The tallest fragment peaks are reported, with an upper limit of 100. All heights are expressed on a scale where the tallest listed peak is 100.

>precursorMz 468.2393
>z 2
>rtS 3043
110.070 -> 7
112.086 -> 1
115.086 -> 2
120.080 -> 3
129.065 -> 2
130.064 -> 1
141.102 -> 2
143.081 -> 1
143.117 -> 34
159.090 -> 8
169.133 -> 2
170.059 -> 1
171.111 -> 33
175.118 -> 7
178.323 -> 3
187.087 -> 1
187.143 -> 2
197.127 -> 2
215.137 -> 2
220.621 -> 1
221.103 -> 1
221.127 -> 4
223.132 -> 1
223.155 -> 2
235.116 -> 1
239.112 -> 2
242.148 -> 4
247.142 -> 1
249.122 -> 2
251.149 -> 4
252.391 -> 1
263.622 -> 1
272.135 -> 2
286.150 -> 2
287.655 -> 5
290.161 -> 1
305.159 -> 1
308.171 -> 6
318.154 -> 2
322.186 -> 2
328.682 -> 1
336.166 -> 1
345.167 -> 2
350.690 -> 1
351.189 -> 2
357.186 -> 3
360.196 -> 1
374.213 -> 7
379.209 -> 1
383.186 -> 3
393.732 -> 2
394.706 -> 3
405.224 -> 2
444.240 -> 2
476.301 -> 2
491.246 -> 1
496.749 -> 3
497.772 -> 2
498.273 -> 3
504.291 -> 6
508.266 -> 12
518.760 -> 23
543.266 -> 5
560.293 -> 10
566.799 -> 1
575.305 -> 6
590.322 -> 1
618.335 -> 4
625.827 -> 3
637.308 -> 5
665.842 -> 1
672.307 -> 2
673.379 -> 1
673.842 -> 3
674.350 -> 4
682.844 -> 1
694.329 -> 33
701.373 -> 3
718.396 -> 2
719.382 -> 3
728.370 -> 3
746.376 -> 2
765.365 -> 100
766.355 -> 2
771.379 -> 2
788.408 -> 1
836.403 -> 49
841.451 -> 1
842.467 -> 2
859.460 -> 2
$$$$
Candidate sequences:
* VAAGEWFR (0.99)
Mods: none
Chemical formula: C44H62N12O11
Error: -2.2 ppm
Intensity explained: 61%
Bonds covered: 7 of 7
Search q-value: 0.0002
Order not fixed by the main ion series: none
Fragment assignments: 112.086 -> imm(R-NH3) | 115.086 -> internal AA-CO | 120.080 -> imm(F) | 129.065 -> internal AG | 143.081 -> internal AA | 143.117 -> a2 | 159.090 -> imm(W) | 171.111 -> b2 | 175.118 -> y1 | 242.148 -> b3 | 305.159 -> y2-NH3 | 322.186 -> y2 | 383.186 -> y6++ | 508.266 -> y3 | 637.308 -> y4 | 694.329 -> y5 | 765.365 -> y6 | 836.403 -> y7

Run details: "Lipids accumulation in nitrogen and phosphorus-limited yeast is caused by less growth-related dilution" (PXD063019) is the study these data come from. Species in the dataset: Yarrowia lipolytica and Rhodotorula toruloides. Experimental condition: strain: IFO0880; material: cells; method: label-free data-dependent acquisition, Orbitrap Fusion Lumos. The enzyme used for digestion was trypsin. The fragmentation method was HCD.